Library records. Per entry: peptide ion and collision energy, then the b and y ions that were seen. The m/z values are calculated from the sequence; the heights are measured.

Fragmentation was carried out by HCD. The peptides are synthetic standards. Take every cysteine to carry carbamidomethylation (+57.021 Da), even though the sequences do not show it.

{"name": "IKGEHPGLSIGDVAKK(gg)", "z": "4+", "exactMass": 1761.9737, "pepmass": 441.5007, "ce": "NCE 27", "mz": [242.186, 261.156, 280.182, 283.158, 337.695, 360.195, 363.873, 389.251, 416.737, 422.748, 460.253, 488.932, 516.795, 545.306, 551.317, 559.356, 565.309, 599.843, 602.820, 674.383, 719.383, 731.405, 732.894, 761.405, 919.500], "h": [120, 140, 50, 50, 160, 150, 40, 100, 110, 110, 710, 80, 210, 300, 70, 150, 590, 50, 1000, 750, 70, 330, 160, 40, 100], "assignment": ["b2", "y1", "y4++", "b5++", "y5++", "b7++", "b11+++", "y2", "b8++", "y7++", "b9++", "y13+++", "b10++", "b11++", "y10++", "y4", "b5", "y11++", "b12++", "y5", "b7", "y6", "y13++", "y14++", "b9"]}

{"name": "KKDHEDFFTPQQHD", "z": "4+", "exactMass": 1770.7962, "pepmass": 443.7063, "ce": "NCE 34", "mz": [129.102, 134.045, 257.197, 271.104, 312.640, 319.666, 372.224, 377.180, 399.162, 450.714, 501.241, 509.283, 524.248, 527.221, 574.772, 624.274, 638.326, 753.353], "h": [590, 100, 30, 960, 660, 30, 20, 360, 220, 1000, 80, 40, 280, 100, 40, 440, 40, 110], "assignment": ["b2++", "y1", "b2", "y2", "y5++", "b5++", "b3", "b6++", "y3", "b7++", "b12+++", "b4", "b8++", "y4", "b9++", "y5", "b5", "b6"]}

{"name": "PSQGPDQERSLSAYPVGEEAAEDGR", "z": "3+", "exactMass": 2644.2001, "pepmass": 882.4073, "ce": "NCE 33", "mz": [175.119, 185.092, 232.140, 313.151, 347.167, 370.172, 476.210, 498.231, 541.747, 547.247, 565.260, 582.252, 598.289, 618.284, 641.805, 646.791, 677.323, 710.310, 747.327, 758.855, 807.381, 876.369, 903.935, 933.391, 968.456, 995.454, 1014.469, 1032.459, 1089.999, 1129.512, 1138.525, 1167.036, 1195.570, 1231.065, 1274.581, 1282.602, 1292.575, 1353.639, 1363.612, 1450.645, 1516.703, 1650.761], "h": [70, 200, 770, 80, 180, 80, 60, 30, 30, 120, 180, 50, 50, 280, 120, 30, 130, 30, 270, 50, 50, 140, 50, 920, 40, 30, 30, 450, 20, 1000, 120, 230, 40, 30, 180, 40, 80, 140, 50, 50, 180, 30], "assignment": ["y1", "b2", "y2", "b3", "y3", "b4", "y4", "b9++", "b10++", "y5", "y11++", "b6", "b11++", "y6", "b12++", "y12++", "b13++", "b7", "y7", "b14++", "b15++", "y8", "y17++", "y9", "y18++", "b9", "b19++", "y10", "y20++", "y11", "y21++", "y22++", "b11", "y23++", "y24++", "b12", "y12", "b13", "y13", "y14", "b14", "y16"]}

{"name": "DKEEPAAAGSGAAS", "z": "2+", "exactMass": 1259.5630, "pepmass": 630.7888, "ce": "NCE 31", "mz": [106.050, 177.087, 244.129, 305.146, 371.174, 373.172, 392.178, 406.693, 435.204, 449.199, 478.720, 502.214, 507.230, 520.236, 542.749, 578.267, 591.273, 599.267, 670.304, 741.341, 759.363, 812.378, 869.400, 888.406, 956.432, 1013.453, 1084.491, 1155.528], "h": [289, 1000, 222, 89, 111, 200, 78, 211, 233, 211, 111, 933, 544, 344, 600, 645, 78, 100, 289, 800, 489, 567, 189, 56, 178, 645, 789, 122], "assignment": ["y1", "y2", "b2", "y4", "b7++", "b3", "y5", "b8++", "b9++", "y6", "b10++", "b4", "b11++", "y7", "b12++", "b13++", "y8", "b5", "b6", "b7", "y10", "b8", "b9", "y11", "b10", "b11", "b12", "b13"]}

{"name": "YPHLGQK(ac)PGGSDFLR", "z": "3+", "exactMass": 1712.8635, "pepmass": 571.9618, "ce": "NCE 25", "mz": [175.119, 261.123, 398.182, 424.717, 433.730, 435.271, 482.256, 509.769, 510.767, 511.266, 539.277, 550.298, 568.288, 573.799, 637.330, 694.352, 696.346, 727.381, 751.373, 775.907, 848.426, 866.452], "h": [10, 10, 20, 860, 330, 40, 30, 80, 40, 40, 20, 50, 10, 10, 50, 120, 110, 20, 230, 20, 1000, 360], "assignment": ["y1", "b2", "b3", "y8++", "b7++", "y3", "b8++", "y9++", "b9++", "b4", "b10++", "y4", "b5", "y10++", "y5", "y6", "b6", "y13++", "y7", "y14++", "y8", "b7"]}